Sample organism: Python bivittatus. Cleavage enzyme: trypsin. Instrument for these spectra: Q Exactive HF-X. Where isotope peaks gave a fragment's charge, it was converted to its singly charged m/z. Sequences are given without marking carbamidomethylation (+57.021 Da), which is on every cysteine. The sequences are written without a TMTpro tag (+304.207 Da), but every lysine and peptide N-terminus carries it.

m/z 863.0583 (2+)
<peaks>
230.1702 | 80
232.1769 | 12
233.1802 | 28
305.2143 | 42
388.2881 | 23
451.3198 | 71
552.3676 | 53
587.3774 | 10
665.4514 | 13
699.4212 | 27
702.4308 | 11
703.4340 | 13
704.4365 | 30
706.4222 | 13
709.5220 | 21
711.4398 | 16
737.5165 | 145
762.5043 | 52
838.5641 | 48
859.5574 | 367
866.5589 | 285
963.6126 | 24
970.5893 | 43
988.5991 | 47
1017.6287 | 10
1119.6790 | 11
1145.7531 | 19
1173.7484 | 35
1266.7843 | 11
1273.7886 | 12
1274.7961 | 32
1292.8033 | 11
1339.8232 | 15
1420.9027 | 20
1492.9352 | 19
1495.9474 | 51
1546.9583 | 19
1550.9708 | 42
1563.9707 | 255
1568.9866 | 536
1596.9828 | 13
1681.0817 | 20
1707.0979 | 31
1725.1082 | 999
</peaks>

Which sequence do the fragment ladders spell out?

In neutral form, the 2+ precursor at m/z 863.0583 has a mass of 1724.102 Da.

From a start of water plus a proton (19.018), the y ions read from the C-terminal end:
y1 451.3198: +432.3020 = K(+304.21)
y2 552.3676: +101.0478 = T
y3 665.4514: +113.0838 = L/I
y4 762.5043: +97.0529 = P
y5 859.5574: +97.0531 = P
y6 988.5991: +129.0417 = E
From the end of the y ladder to the whole peptide (MH+): 736.51 = K(+304.21) with the terminal +304.21

b ions: N-terminus first, starting mass one proton (1.007):
b1 737.5165: +736.5092 = K(+304.21) with the terminal +304.21
b2 866.5589: +129.0424 = E
b3 963.6126: +97.0537 = P
b5 1173.7484: +210.1358 = maybe L/I + P; order not shown
b6 1274.7961: +101.0477 = T
From the last b ion up to MH+ less water: 432.30 = K(+304.21)

The peptide that matches is KEPPLTK, with a calculated mass of 1724.102 Da. Caveat: nothing in these steps tells L from I.

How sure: 0.99
Peaks accounted for: 305.2143 = intact tag, 451.3198 = y1, 552.3676 = y2, 587.3774 = b5 2+, 665.4514 = y3, 709.5220 = a1, 737.5165 = b1, 762.5043 = y4, 838.5641 = a2, 859.5574 = y5, 866.5589 = b2, 963.6126 = b3, 970.5893 = y6-H2O, 988.5991 = y6, 1145.7531 = a5, 1173.7484 = b5, 1274.7961 = b6, 1725.1082 = parent